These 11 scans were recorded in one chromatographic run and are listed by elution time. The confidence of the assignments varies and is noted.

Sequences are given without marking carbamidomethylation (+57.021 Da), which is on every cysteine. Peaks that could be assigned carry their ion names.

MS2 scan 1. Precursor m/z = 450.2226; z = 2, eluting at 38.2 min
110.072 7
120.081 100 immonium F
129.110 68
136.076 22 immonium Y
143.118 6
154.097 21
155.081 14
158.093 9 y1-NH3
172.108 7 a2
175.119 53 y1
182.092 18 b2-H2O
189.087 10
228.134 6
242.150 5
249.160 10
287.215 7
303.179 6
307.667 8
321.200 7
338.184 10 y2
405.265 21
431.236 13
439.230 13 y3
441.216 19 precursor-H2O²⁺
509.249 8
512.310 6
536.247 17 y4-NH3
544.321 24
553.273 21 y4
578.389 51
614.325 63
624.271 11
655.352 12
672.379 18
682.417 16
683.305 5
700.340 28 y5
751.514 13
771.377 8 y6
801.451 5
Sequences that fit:
#1 QAFNTYR 99%
Chemical formula: C40H58N12O12

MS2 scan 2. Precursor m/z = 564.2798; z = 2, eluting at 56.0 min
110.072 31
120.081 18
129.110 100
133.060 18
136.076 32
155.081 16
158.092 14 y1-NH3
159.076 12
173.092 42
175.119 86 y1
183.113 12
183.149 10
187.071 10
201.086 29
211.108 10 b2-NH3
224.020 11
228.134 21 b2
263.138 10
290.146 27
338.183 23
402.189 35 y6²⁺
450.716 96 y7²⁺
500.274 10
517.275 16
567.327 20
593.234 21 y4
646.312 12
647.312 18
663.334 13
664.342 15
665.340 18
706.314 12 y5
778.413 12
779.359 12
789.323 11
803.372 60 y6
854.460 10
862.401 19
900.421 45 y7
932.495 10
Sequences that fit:
#1 LNPPIEECR 99%
Chemical formula: C47H78N14O16S

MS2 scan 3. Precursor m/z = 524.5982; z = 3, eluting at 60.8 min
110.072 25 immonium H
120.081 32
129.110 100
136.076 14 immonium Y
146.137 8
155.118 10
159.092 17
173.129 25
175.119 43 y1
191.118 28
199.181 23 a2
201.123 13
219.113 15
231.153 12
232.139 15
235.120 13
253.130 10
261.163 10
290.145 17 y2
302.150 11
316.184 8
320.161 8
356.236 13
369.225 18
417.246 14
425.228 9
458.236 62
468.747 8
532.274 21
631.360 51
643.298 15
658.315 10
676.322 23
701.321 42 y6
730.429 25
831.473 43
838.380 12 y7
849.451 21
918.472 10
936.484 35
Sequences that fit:
#1 ILSSGYIHPAQDDR 70%
#2 another sequence or form 30%

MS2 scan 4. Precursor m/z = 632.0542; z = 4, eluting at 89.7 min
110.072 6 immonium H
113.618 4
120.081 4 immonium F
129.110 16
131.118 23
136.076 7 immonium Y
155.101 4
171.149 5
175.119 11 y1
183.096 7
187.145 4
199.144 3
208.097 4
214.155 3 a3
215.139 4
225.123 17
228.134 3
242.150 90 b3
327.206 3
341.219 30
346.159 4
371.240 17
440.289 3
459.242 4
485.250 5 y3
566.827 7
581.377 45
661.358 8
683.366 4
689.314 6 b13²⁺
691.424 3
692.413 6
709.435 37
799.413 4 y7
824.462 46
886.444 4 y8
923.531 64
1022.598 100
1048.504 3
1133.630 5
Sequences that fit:
#1 AVAHEATTCHGEIYVSGGSLFYR 85%
#2 another sequence or form 15%
Chemical formula: C111H165N31O35S

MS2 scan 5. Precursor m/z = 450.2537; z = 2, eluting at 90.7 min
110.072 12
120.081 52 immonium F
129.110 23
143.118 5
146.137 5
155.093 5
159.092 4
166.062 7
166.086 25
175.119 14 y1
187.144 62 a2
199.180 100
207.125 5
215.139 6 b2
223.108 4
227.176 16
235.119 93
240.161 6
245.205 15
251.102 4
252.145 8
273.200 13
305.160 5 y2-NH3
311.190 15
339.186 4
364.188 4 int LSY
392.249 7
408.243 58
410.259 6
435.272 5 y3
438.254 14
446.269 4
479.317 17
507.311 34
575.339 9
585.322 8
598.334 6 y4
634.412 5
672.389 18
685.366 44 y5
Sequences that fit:
#1 TLSYLFR 65%
#2 another sequence or form 35%

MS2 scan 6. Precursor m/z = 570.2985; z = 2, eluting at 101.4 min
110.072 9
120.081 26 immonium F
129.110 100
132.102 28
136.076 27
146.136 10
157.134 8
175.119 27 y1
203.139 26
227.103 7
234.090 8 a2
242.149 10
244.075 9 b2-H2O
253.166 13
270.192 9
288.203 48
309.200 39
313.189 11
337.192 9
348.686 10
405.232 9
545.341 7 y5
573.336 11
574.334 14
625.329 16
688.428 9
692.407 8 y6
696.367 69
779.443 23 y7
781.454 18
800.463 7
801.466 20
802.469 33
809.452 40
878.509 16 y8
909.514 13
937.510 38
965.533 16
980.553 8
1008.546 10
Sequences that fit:
#1 CTVSFGLLSR 90%
Chemical formula: C49H82N14O15S

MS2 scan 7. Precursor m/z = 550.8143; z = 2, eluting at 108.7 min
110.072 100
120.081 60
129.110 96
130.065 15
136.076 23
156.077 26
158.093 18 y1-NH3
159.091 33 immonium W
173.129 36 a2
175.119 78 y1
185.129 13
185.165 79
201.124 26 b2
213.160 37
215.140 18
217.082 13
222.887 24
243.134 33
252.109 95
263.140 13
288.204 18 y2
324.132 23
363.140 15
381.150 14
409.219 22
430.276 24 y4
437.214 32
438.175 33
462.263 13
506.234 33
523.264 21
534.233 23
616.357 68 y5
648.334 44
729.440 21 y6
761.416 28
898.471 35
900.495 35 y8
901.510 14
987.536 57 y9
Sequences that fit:
#1 ISGNIWAALR 99%
Chemical formula: C50H81N15O13

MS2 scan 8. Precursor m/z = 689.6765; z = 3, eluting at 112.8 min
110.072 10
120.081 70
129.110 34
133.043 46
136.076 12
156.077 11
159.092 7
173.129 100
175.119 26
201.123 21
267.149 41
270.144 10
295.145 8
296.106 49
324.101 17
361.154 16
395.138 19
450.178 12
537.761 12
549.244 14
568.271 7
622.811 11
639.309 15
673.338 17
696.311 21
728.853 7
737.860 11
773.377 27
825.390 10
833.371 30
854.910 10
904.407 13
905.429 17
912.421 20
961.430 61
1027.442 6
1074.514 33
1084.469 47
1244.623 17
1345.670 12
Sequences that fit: not identified

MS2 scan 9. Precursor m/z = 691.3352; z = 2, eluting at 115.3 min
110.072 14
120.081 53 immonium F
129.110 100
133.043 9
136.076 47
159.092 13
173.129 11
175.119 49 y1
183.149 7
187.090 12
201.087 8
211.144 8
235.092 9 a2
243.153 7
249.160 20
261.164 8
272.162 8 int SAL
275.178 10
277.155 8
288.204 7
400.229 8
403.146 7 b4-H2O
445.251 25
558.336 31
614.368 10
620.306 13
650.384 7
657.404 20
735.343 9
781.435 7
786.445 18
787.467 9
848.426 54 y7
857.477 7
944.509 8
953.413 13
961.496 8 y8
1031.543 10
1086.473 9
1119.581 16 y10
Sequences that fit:
#1 MMSALPSNFLDR 80%
#2 another sequence or form 20%

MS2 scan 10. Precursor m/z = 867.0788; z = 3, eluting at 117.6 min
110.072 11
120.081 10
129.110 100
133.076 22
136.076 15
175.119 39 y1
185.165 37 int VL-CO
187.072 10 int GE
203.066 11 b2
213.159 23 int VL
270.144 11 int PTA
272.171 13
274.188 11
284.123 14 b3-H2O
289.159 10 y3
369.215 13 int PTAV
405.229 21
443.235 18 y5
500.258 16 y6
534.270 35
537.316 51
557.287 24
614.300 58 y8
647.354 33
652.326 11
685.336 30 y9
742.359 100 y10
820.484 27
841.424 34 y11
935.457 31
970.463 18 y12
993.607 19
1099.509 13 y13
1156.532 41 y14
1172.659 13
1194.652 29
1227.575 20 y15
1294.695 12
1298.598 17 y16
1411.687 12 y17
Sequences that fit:
#1 DSVDSAGTSPTAVLAAGEEVGAGGGPGGGR 99%
Chemical formula: C105H171N33O44

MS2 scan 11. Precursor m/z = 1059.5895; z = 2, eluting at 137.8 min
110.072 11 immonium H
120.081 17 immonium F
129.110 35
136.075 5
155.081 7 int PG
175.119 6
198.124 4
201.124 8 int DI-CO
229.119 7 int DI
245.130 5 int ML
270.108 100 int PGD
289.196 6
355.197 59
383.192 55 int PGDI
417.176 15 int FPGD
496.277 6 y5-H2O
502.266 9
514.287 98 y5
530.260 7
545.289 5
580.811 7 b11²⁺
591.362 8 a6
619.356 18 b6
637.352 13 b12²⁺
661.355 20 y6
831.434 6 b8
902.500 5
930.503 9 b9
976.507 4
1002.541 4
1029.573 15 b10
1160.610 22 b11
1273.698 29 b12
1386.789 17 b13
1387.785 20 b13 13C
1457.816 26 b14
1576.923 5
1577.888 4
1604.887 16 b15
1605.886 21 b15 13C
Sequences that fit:
#1 LASPIHPDVVMLIAFPGDIL 90%
Chemical formula: C100H160N22O26S

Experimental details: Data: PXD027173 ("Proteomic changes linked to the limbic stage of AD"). Biological source: Homo sapiens. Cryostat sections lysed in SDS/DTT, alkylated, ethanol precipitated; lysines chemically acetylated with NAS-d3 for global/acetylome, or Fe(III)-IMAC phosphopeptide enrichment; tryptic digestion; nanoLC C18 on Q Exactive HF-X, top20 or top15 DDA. Sample details: material: brain tissue, entorhinal cortex; clinical group: Alzheimer's disease (Braak stage III-IV); extract: NAS-d3 chemical acetylation, unenriched peptides (global proteome and acetylome). Digestion enzyme: trypsin. Peptide fragmentation: HCD.